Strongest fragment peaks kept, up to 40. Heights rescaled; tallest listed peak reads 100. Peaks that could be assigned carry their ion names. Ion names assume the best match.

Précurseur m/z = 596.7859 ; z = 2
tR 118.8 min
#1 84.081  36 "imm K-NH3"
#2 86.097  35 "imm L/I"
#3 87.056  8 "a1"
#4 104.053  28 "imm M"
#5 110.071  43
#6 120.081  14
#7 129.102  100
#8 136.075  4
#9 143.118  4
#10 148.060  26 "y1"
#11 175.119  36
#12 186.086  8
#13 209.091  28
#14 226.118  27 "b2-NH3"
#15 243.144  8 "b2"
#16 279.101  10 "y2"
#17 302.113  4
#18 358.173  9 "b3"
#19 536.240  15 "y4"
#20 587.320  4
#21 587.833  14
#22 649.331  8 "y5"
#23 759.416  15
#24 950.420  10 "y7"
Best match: NKDWLKEME
Estimated probability: 0.99
Modifications: none
Molecular formula: C52H81N13O17S
Calculated mass: 1191.5594 Da
Mass error: -1.8 ppm
Explained intensity: 44%
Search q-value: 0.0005
Protein match: Amino acid ABC transporter, periplasmic amino acid-binding protein (PP_5024, Q88D05)
Residues the ladder does not order: N1-K2, K6-E7

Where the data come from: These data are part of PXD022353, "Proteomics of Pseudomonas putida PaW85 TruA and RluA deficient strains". The origin of the sample is Pseudomonas putida KT2440. Sample details: strain: PaW85 (KT2440 isogenic); material: whole cells; genotype: wild type; medium: M9 glucose + casamino acids; time: mid-log phase. Protease: trypsin. Data acquired on LTQ Orbitrap XL.